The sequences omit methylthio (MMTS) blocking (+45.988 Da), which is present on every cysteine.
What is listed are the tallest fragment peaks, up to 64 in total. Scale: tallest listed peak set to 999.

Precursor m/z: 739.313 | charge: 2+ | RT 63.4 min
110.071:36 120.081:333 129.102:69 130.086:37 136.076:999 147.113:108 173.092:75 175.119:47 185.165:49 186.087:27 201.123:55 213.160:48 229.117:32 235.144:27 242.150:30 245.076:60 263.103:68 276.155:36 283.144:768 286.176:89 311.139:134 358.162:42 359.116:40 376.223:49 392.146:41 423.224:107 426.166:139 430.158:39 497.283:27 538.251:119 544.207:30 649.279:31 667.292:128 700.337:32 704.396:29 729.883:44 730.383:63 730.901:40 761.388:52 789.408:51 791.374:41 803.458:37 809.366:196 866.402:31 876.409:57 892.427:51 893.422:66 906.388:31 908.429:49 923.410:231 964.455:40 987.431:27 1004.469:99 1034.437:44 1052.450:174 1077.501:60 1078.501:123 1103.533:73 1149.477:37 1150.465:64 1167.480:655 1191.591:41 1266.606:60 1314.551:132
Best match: YFDENAAEDFEK 0.99
Modified residues: none; Formula: C66H88N14O25; Theoretical neutral mass: 1476.6045 Da; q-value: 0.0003; From protein: Ubiquitin carboxyl-terminal hydrolase 15 (Usp15, Q9R085); Protein positions: 732-743; Measured neutral mass: 1476.611 Da; Residues whose order the peaks leave open: none
Interpreted peaks:
120.081 → imm(F)
129.102 → y1-H2O
130.086 → y1-NH3
136.076 → imm(Y)
147.113 → y1
186.087 → internal-NA
245.076 → internal-DE
263.103 → internal-FD
276.155 → y2
283.144 → a2
311.139 → b2
359.116 → internal-DEN
392.146 → internal-FDE
423.224 → y3
426.166 → b3
430.158 → internal-DENA
538.251 → y4
649.279 → y5-H2O
667.292 → y5
809.366 → y7
906.388 → y8-NH3
923.410 → y8
1034.437 → y9-H2O
1052.450 → y9
1149.477 → y10-H2O
1167.480 → y10
1314.551 → y11
Probably mixed in: VLYVQDSLEGEAR, 2+, precursor 739.88. Ions: y1 175.119, b2 213.160, b3 376.223, y8 876.409, y9 1004.469, y10 1103.533

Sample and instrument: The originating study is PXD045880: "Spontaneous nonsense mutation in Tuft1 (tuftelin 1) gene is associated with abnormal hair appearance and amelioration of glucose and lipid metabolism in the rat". Species: Rattus norvegicus. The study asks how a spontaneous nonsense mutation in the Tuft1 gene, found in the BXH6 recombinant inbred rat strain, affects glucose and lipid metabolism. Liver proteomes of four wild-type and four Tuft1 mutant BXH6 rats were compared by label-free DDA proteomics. Sample conditions: strain: BXH6 recombinant inbred; material: liver; genotype: Tuft1 nonsense mutant. Enzyme used for proteolysis: trypsin. MS instrument: Orbitrap Exploris 480 | fragmentation: HCD.